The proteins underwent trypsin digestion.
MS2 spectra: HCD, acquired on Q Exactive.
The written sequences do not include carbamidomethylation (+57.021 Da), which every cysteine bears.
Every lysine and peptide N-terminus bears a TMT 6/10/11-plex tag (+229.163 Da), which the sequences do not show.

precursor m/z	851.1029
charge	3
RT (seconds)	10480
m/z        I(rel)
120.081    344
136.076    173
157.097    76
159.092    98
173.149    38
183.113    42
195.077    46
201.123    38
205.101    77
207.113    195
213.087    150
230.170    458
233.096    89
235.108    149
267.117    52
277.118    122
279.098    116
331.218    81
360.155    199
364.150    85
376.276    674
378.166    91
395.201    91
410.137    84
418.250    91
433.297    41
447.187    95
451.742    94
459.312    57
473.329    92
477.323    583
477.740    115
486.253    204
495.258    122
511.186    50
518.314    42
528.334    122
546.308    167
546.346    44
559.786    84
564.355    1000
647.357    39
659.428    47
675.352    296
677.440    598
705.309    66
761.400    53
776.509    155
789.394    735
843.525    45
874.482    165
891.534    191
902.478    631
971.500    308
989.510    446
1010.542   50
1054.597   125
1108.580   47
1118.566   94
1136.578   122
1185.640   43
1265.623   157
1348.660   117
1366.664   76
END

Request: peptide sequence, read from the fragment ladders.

Taking the precursor at m/z 851.1029 with its charge of 3+, we get a neutral mass of 2550.287 Da.

The y series is read from the C-terminus and starts from water plus a proton (19.018):
y1 376.276: +357.258 = K(+229.16)
y2 477.323: +101.047 = T
y3 564.355: +87.032 = S
y4 677.440: +113.085 = L/I
y5 776.509: +99.069 = V
y6 891.534: +115.025 = D
y7 1054.597: +163.063 = Y
y8 1185.640: +131.043 = M
Delta (MH+ - last y): 1365.65 = a stretch of undetermined residues

Starting from a proton (1.007), the b series reads from the N-terminus:
b1 331.218: +330.211 = T with the terminal +229.16
b2 418.250: +87.032 = S
b3 546.308: +128.058 = Q
b4 675.352: +129.044 = E
b5 789.394: +114.042 = N
b6 902.478: +113.084 = L/I
b7 989.510: +87.032 = S
b8 1136.578: +147.068 = F
b9 1265.623: +129.045 = E
b10 1366.664: +101.041 = T

The match is TSQENISFETMYDVLSTK (calculated mass 2550.293 Da). Telling L from I takes more than these masses.

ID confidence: very high
Marked peaks: {"y_1": 376.276, "y_2": 477.323, "y_3": 564.355, "y_4": 677.440, "y_5": 776.509, "y_6": 891.534, "y_7": 1054.597, "y_8": 1185.640, "b_1": 331.218, "b_2": 418.250, "b_3": 546.308, "b_4": 675.352, "b_5": 789.394, "b_6": 902.478, "b_7": 989.510, "b_8": 1136.578, "b_9": 1265.623, "b_10": 1366.664, "y_2-H2O": 459.312, "y_3-H2O": 546.346, "y_4-H2O": 659.428, "b_7-H2O": 971.500, "b_8-H2O": 1118.566, "b_10-H2O": 1348.660, "a_3": 518.314, "a_4": 647.357, "a_5": 761.400, "a_6": 874.482, "a_8": 1108.580, "internal-IS-H2O": 183.113, "internal-IS": 201.123, "internal-TM-CO": 205.101, "internal-SF-CO": 207.113, "internal-TM": 233.096, "internal-SF": 235.108, "internal-FE": 277.118, "internal-YD": 279.098, "internal-FET-H2O": 360.155, "internal-SFE": 364.150, "internal-FET": 378.166, "internal-MYD": 410.137, "internal-TMYD": 511.186, "imm(F)": 120.081, "imm(Y)": 136.076, "whole tag": 230.170}